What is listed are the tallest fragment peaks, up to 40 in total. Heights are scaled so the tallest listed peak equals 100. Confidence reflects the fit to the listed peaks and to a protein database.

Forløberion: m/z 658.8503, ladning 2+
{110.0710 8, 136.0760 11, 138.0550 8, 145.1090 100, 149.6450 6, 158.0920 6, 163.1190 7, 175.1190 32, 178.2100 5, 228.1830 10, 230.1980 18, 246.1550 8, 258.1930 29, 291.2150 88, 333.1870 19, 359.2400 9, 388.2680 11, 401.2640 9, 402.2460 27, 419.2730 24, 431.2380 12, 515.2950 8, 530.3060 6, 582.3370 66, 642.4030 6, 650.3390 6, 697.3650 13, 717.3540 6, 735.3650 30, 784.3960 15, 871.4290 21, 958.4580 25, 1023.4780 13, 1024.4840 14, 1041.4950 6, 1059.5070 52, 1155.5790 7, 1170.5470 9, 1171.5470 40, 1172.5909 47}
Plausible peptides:
- [iTRAQ4plex]-ITSSSDYQK[iTRAQ4plex]: 0.99
Precursor mass error: -0.2 ppm | Measured neutral mass: 1315.686 Da | Residues whose order the peaks leave open: none
Fragment annotation: 136.08 (immonium Y); 145.11 (whole tag); 230.20 (a1); 258.19 (b1); 291.22 (y1); 359.24 (b2); 401.26 (y2-H2O); 402.25 (y2-NH3); 419.27 (y2); 515.30 (b4-H2O); 582.34 (y3); 650.34 (p-NH3^2); 697.37 (y4); 717.35 (b6-H2O); 735.37 (b6); 784.40 (y5); 871.43 (y6); 958.46 (y7); 1041.50 (y8-H2O); 1059.51 (y8)

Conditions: Material from Mus musculus was analysed. Proteolysis: trypsin. Acquisition was done on Q Exactive.